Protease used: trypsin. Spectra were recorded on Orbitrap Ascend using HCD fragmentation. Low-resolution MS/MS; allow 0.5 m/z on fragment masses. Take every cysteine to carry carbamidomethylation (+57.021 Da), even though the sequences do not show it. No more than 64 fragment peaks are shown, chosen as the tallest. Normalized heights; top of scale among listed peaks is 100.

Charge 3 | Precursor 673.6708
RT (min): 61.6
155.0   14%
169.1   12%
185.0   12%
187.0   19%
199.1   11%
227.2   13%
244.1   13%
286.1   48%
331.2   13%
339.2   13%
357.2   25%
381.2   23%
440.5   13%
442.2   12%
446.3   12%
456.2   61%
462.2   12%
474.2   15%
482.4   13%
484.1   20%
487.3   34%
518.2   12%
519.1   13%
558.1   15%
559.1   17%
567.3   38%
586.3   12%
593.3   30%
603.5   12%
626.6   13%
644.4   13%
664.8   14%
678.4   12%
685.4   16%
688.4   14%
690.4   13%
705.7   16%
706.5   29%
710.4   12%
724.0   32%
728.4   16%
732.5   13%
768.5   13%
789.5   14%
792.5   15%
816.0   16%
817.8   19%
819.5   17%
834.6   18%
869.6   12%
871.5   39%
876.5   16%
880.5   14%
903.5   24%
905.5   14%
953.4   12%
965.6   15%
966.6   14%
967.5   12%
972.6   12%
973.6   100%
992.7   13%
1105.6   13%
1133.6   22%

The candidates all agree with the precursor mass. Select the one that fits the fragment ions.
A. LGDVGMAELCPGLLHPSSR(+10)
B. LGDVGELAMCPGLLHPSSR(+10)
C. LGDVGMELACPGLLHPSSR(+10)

A fits best. A count of matched b and y ions gives 18 for A, 15 for B and 16 for C.

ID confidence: firm, 99%
Annotation: 185.0 -> y1 | 286.1 -> b3 | 357.2 -> a4 | 442.2 -> b5 | 456.2 -> y4 | 487.3 -> y9 2+ | 567.3 -> y10 2+ | 593.3 -> y5 | 644.4 -> b7 | 688.4 -> y12 2+ or y6-H2O | 706.5 -> y6 | 724.0 -> y13 2+ | 789.5 -> y14 2+ | 819.5 -> y7 | 876.5 -> y8 | 953.4 -> y18 2+ | 973.6 -> y9 | 1133.6 -> y10